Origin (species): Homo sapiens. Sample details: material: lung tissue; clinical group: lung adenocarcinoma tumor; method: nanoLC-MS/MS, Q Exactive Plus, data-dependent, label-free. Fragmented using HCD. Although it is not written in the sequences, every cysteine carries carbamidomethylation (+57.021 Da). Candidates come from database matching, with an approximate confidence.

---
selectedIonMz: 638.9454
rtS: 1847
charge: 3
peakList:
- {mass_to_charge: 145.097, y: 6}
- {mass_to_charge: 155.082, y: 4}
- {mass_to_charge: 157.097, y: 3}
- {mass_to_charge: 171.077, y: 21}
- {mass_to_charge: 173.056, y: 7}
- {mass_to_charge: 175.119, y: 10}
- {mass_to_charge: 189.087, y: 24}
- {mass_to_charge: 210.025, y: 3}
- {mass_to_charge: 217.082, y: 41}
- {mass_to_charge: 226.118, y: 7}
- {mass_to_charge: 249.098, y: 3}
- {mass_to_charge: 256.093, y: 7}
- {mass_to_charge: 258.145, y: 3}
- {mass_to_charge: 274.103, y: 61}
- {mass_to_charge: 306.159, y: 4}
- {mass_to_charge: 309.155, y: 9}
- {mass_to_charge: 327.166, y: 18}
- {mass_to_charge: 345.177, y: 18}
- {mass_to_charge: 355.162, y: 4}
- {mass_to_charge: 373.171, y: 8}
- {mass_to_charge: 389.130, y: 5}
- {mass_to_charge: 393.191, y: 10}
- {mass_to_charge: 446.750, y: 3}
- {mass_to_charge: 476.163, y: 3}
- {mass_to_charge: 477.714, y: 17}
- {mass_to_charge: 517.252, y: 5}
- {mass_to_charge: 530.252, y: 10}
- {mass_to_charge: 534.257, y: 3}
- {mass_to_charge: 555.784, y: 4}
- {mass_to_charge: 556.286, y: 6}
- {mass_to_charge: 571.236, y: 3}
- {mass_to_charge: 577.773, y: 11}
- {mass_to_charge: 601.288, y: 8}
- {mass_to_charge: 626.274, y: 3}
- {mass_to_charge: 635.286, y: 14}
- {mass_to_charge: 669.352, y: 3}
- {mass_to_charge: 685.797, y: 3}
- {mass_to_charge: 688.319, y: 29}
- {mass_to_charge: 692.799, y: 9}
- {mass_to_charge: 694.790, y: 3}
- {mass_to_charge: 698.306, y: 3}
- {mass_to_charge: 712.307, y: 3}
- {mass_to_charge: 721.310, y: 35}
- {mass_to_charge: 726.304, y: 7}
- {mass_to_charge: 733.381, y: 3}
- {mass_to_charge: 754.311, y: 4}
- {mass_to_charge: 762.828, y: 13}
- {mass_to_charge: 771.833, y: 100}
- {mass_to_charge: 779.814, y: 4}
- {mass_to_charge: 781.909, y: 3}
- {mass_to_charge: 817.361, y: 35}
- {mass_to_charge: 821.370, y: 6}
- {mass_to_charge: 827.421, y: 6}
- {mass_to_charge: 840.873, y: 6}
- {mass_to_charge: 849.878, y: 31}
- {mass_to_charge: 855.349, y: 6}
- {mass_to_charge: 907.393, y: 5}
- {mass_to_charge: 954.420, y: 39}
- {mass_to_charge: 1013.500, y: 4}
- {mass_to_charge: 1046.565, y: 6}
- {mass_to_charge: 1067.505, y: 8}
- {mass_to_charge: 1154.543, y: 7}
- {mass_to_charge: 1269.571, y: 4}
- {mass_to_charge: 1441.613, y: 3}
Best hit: TDGVTGN(+0.98)DSLHESAHSMR
Match confidence: high
Alternatives: nothing close
Molecular formula: C75H119N25O32S
Mass error: -1.6 ppm
Intensity explained: 80%
Source protein: Collagen alpha-2(VI) chain (COL6A2, P12110)
Residues whose order the peaks leave open: none
Peak annotations:
| m/z | ion |
|---|---|
| 175.12 | y1 |
| 306.16 | y2 |
| 393.19 | y3 |
| 530.25 | y4 |
| 601.29 | y5 |
| 688.32 | y6 |
| 817.36 | y7 |
| 954.42 | y8 |
| 477.71 | y8²⁺ |
| 1067.51 | y9 |
| 534.26 | y9²⁺ |
| 1154.54 | y10 |
| 577.77 | y10²⁺ |
| 1269.57 | y11 |
| 635.29 | y11²⁺ |
| 692.80 | y12²⁺ |
| 1441.61 | y13 |
| 721.31 | y13²⁺ |
| 771.83 | y14²⁺ |
| 821.37 | y15²⁺ |
| 849.88 | y16²⁺ |
| 907.39 | y17²⁺ |
| 217.08 | b2 |
| 274.10 | b3 |
| 373.17 | b4 |
| 626.27 | y11-H2O²⁺ |
| 712.31 | y13-H2O²⁺ |
| 762.83 | y14-H2O²⁺ |
| 840.87 | y16-H2O²⁺ |
| 256.09 | b3-H2O |
| 355.16 | b4-H2O |
| 189.09 | a2 |
| 345.18 | a4 |
| 157.10 | GV internal |
| 173.06 | DG internal |
| 258.15 | GVT internal |
| 389.13 | TGN(+0.98)D internal |